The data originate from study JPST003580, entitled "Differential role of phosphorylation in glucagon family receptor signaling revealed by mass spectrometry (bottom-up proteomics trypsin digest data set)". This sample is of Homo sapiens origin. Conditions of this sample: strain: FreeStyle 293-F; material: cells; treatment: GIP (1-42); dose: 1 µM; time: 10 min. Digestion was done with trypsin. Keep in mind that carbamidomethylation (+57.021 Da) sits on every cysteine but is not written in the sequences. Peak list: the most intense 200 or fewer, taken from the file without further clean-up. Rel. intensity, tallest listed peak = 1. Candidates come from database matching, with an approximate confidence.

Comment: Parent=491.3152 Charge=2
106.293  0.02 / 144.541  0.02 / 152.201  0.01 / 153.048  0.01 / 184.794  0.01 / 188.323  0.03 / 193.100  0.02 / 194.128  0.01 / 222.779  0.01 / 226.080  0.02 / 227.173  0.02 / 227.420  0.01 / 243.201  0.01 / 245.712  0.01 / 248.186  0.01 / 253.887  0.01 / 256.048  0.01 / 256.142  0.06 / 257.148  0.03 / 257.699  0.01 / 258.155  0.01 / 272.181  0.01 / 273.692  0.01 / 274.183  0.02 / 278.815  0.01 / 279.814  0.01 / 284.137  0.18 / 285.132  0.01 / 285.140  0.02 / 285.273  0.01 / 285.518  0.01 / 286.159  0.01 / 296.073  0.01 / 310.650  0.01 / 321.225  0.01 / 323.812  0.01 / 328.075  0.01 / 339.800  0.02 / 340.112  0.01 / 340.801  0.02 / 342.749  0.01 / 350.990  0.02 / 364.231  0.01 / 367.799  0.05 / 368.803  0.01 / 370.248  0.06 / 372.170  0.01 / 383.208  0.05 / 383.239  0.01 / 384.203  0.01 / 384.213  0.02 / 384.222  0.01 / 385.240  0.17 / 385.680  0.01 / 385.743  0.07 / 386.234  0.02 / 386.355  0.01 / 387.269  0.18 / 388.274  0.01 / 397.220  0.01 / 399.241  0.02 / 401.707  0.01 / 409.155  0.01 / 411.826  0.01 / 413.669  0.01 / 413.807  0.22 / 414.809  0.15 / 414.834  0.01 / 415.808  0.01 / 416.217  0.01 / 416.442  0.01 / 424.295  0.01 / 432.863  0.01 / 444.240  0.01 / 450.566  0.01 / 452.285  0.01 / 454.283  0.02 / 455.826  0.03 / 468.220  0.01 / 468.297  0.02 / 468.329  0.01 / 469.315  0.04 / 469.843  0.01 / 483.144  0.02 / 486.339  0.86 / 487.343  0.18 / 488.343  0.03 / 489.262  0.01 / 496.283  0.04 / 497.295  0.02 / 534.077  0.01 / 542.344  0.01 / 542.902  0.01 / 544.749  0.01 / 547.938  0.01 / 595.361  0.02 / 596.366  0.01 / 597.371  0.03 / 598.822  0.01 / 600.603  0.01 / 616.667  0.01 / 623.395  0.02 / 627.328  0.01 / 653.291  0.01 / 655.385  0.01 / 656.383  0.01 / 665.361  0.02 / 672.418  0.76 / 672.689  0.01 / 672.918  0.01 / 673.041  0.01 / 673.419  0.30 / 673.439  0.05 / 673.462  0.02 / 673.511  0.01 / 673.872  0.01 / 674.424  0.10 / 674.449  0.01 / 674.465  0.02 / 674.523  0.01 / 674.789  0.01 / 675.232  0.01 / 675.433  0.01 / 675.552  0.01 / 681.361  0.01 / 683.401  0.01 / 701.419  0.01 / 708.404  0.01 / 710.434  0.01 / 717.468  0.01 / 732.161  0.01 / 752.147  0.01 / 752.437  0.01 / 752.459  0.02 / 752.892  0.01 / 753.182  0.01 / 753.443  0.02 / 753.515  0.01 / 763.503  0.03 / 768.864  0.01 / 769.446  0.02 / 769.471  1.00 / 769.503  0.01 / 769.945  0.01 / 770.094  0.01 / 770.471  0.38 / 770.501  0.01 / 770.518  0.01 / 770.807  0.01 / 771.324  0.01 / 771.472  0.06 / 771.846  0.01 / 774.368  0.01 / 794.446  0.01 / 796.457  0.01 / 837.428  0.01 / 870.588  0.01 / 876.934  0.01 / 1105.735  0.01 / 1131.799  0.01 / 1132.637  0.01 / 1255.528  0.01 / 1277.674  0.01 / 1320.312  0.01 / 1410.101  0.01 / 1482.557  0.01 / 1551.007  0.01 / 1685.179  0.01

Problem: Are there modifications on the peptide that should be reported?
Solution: Nope.

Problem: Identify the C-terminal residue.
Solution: Arginine (R).

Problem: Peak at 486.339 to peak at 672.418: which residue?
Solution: A gap of 186.079 fits tryptophan (W), residue mass 186.079.

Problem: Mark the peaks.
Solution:
m/z 256.142: internal PW-CO
m/z 274.183: y2
m/z 284.137: internal PW
m/z 285.140: internal PW 13C
m/z 370.248: y3-NH3
m/z 383.208: internal PWV
m/z 384.213: internal PWV 13C
m/z 385.240: y6 2+
m/z 385.743: y6 2+ 13C
m/z 387.269: y3
m/z 388.274: y3 13C
m/z 397.220: internal IPW
m/z 399.241: internal WVI
m/z 468.297: a4
m/z 468.329: y4-H2O
m/z 469.315: y4-NH3
m/z 486.339: y4
m/z 487.343: y4 13C
m/z 488.343: y4 13C2
m/z 496.283: b4
m/z 595.361: b5
m/z 596.366: b5 13C
m/z 655.385: y5-NH3
m/z 656.383: y5-NH3 13C
m/z 672.418: y5
m/z 752.437: y6-NH3
m/z 769.471: y6

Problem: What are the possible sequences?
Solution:
1. VIPWVIVR (confidence 98%)

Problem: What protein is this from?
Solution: Gastric inhibitory polypeptide receptor (GIPR, P48546), residues 271 to 278.

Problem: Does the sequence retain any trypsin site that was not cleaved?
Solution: None.

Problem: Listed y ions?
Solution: y2, y3, y4, y5 and y6.

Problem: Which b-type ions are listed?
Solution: b4 and b5.